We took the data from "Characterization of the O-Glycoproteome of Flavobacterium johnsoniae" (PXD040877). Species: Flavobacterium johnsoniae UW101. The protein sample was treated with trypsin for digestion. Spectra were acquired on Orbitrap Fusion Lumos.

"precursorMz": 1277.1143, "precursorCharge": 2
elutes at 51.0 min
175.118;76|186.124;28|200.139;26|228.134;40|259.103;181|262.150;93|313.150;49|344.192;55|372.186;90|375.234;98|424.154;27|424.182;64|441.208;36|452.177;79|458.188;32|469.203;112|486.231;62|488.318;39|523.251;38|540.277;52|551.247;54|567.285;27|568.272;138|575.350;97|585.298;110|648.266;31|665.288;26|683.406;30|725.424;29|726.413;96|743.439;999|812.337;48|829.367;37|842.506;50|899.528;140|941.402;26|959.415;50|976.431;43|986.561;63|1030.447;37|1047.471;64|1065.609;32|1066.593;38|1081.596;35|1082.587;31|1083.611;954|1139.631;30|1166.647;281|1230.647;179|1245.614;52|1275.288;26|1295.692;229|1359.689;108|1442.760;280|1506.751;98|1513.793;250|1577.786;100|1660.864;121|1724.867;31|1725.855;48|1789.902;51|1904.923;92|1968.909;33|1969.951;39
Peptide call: SGNLNVDEFAFEM[Oxidation]PSGVPASLLSR
Conf.: near certain, 99%
Mods: oxidation on M13
Chemical formula: C111H173N29O38S
Monoisotopic mass: 2552.2217 Da
Protein match: RND efflux system, outer membrane lipoprotein, NodT family (Fjoh_3226, A5FEY6)
Protein positions: 265-288
Neutral mass: 2552.214 Da
Residues the ladder does not order: S1-N3, D7-E8, P18-A19
What each peak is: {"175.118": "y1+", "262.150": "y2+", "375.234": "y3+", "488.318": "y4+", "575.350": "y5+", "743.439": "y7+", "842.506": "y8+", "899.528": "y9+", "986.561": "y10+", "1083.611": "y11+", "1230.647": "y12+", "1359.689": "y13+", "1506.751": "y14+", "1577.786": "y15+", "1724.867": "y16+", "259.103": "b3+", "372.186": "b4+", "486.231": "b5+", "585.298": "b6+", "829.367": "b8+", "976.431": "b9+", "1047.471": "b10+", "725.424": "y7-H2O+", "726.413": "y7-NH3+", "1065.609": "y11-H2O+", "1066.593": "y11-NH3+", "1166.647": "y12-CH4SO+", "1295.692": "y13-CH4SO+", "1442.760": "y14-CH4SO+", "1513.793": "y15-CH4SO+", "1660.864": "y16-CH4SO+", "1789.902": "y17-CH4SO+", "1904.923": "y18-CH4SO+", "469.203": "b5-NH3+", "567.285": "b6-H2O+", "568.272": "b6-NH3+", "812.337": "b8-NH3+", "959.415": "b9-NH3+", "1030.447": "b10-NH3+", "344.192": "a4+", "200.139": "int. NL-CO", "228.134": "int. NL", "424.154": "int. FEM[Oxidation]", "458.188": "int. NVDE"}